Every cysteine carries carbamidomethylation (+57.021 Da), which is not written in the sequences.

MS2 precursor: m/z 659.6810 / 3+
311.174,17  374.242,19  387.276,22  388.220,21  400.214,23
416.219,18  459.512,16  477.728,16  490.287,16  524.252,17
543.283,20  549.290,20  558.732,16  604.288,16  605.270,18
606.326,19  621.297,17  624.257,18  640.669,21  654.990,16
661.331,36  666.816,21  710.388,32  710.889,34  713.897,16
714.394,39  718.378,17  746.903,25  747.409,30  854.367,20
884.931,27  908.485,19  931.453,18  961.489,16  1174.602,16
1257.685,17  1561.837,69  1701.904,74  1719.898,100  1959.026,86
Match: SGLGTAAVIVM(ox)DKDTDLVR
ID confidence: very likely
Also possible: nothing close
Bonds covered: 6 of 18
Order taken from the database: S1-L3, G4-T5, V8-M11, D12-K13, D14-D16, L17-R19
Interpreted peaks: 387.276 -> y3 +LVR, 718.378 -> y6 +DTD, 961.489 -> y8 +DK, 710.388 -> y12^2, 1561.837 -> y14 +AA, 1719.898 -> y16 +GT, 416.219 -> b5, 1701.904 -> y16-H2O, 908.485 -> y17-NH3^2, 388.220 -> a5, 710.889 -> y12^2 isotope

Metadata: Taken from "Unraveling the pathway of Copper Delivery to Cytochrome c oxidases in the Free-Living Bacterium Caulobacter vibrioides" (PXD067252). The sample originates from Caulobacter vibrioides NA1000. Sample conditions: strain: NA1000; material: whole cells. Proteolytic enzyme: trypsin. Recorded on timsTOF Pro.